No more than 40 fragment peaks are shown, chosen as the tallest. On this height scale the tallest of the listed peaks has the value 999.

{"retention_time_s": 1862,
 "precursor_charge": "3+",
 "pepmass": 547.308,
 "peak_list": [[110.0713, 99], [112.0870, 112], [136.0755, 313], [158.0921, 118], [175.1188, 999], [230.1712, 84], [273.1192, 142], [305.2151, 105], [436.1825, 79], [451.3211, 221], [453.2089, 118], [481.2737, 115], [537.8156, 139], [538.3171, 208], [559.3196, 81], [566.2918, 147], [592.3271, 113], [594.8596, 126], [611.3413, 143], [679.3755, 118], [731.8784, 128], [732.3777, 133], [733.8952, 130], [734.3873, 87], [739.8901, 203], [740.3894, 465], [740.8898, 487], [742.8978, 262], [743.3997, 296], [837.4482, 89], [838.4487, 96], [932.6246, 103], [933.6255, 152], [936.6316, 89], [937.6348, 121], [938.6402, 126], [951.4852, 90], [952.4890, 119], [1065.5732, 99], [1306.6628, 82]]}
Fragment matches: 175.1188 -> y1 +R; 453.2089 -> y3 +YD; 566.2918 -> y4 +I; 679.3755 -> y5 +I; 837.4482 -> y7 +SA; 951.4852 -> y8 +N; 481.2737 -> b6++; 537.8156 -> b7++ +I; 158.0921 -> y1-NH3; 273.1192 -> y2-NH3; 436.1825 -> y3-NH3; 559.3196 -> b2-NH3; 112.0870 -> immonium R-NH3; 136.0755 -> immonium Y; 305.2151 -> cleaved tag; 838.4487 -> y7 iso1
Possible identities: {"(tmtpro)-DRLNSAIIYDR": "very high, 99%"}
Backbone bonds with an ion: 6 of 10
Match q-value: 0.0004
Source protein: Ribonucleoside-diphosphate reductase large subunit (RRM1, P23921)
Residues: 129-139
Measured neutral mass: 1638.902 Da
Residues the ladder does not order: D1-L3, S5-A6, Y9-D10

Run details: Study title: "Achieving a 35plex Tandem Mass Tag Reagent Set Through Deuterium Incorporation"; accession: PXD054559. Species of origin: Homo sapiens. Experimental condition: material: cells. Digestion: trypsin. The method of fragmentation was HCD.